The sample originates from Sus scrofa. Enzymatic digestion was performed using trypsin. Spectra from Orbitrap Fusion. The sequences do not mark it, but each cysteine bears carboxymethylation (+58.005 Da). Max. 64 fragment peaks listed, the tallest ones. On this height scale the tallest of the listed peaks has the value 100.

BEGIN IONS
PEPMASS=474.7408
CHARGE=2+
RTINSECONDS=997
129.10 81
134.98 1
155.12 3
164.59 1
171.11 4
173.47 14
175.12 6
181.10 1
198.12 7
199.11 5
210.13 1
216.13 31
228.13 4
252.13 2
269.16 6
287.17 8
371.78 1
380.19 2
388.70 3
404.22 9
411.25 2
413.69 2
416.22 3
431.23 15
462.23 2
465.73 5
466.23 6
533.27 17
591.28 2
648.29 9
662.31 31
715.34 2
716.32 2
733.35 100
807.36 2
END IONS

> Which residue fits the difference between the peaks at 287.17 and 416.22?
Peak-to-peak difference 129.05; matches glutamate (E), residue mass 129.04.

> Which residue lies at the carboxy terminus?
Residue: arginine (R).

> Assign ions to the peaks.
* 175.12 = y_1
* 404.22 = y_3
* 533.27 = y_4
* 662.31 = y_5
* 733.35 = y_6
* 431.23 = y_7++
* 216.13 = b_2
* 287.17 = b_3
* 416.22 = b_4
* 715.34 = y_6-H2O
* 716.32 = y_6-NH3
* 198.12 = b_2-H2O
* 199.11 = b_2-NH3
* 269.16 = b_3-H2O
* 465.73 = prec-H2O++
* 466.23 = prec-NH3++

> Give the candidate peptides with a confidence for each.
SKAEETQR
Reliability: 99%
Lower-ranked matches: none close

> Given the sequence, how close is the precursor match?
Calculated m/z: 474.7409; error: -0.2 ppm.

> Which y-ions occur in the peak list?
y1, y3, y4, y5, y6 and y7.

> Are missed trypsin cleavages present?
missed=1; after K2.